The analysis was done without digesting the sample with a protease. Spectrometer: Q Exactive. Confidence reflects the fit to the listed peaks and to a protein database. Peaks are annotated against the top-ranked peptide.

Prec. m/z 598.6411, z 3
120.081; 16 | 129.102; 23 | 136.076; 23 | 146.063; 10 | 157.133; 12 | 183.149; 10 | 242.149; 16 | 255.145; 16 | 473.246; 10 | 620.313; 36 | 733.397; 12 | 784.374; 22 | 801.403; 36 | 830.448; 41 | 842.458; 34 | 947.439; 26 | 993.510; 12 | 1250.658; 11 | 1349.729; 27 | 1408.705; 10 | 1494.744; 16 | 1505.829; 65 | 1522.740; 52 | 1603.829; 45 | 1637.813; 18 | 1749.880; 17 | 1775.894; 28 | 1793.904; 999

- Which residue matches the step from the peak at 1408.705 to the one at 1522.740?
  gap=114.035; residue=asparagine (N); residue mass=114.043

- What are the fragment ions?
  473.25 y4 | 620.31 y5 | 733.40 y6 | 830.45 y7 | 993.51 y8 | 1250.66 y10 | 1349.73 y11 | 1505.83 y12 | 801.40 b6 | 1408.71 b11 | 1522.74 b12 | 255.15 y2-NH3 | 1603.83 y13-NH3 | 784.37 b6-NH3 | 947.44 b7-NH3 | 146.06 a1 | 1494.74 a12 | 1793.90 precursor | 120.08 imm(F) | 136.08 imm(Y)

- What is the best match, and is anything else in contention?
  (+42.01)-MDRVTRYPIFSNPR
Chance of being right: 0.99

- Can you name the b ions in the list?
  b6, b11 and b12.

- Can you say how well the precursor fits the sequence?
  Referenced to the computed m/z of 598.6420, the error is -1.6 ppm.

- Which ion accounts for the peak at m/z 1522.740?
  m/z 1522.740 is assigned as b12, that is, the first 12 residues (MDRVTRYPIFSN), charge 1+.